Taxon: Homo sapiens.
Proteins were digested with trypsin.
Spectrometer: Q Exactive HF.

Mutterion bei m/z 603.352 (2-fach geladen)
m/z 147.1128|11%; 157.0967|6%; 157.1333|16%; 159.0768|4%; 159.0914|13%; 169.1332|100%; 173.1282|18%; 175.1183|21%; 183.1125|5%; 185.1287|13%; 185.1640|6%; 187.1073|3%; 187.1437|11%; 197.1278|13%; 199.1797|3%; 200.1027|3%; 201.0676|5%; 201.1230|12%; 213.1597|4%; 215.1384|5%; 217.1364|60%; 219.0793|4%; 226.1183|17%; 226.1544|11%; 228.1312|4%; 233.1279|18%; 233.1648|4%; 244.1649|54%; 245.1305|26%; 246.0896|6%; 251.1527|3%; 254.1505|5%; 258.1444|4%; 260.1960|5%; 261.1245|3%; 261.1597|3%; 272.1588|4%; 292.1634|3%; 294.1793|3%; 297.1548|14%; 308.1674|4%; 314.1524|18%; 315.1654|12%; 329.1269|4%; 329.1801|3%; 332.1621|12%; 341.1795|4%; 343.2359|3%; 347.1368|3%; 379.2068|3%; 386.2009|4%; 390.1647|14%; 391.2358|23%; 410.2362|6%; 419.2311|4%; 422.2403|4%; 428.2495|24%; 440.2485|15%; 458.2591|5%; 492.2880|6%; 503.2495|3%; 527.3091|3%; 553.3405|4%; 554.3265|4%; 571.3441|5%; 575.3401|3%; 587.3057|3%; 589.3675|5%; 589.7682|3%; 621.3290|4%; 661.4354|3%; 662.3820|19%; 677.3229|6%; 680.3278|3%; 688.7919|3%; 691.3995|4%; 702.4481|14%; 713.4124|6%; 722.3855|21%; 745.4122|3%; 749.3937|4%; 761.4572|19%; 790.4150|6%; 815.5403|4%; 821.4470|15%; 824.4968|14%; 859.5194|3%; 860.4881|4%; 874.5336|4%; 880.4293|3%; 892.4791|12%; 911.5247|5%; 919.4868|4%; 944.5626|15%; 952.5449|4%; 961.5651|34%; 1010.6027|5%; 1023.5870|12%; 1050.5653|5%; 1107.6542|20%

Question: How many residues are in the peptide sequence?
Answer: Residue count: 11.

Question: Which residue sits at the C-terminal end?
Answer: K (lysine).

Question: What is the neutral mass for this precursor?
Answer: Using (m/z − 1.00728) × 2, the mass is 1204.689 Da.

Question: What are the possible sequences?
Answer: LMSIVSALFPK, probability 99%

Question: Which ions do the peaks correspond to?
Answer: [(217.1364, "a2"), (244.1649, "y2"), (961.5651, "y9"), (245.1305, "b2"), (391.2358, "y3"), (761.4572, "y7"), (662.3820, "y6"), (314.1524, "b3-H2O"), (332.1621, "b3"), (147.1128, "y1"), (226.1544, "y2-H2O"), (254.1505, "internal-SAL-H2O"), (258.1444, "internal-VSA"), (272.1588, "internal-SAL"), (874.5336, "y8")]

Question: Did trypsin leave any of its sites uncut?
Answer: No, none.

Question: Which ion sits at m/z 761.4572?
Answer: What appears at m/z 761.4572 is y7, namely the last 7 residues (VSALFPK), charge 1+.

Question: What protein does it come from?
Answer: Protein furry homolog-like (FRYL, O94915), residues 382 to 392.

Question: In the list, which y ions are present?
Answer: y1, y2, y3, y6, y7, y8 and y9.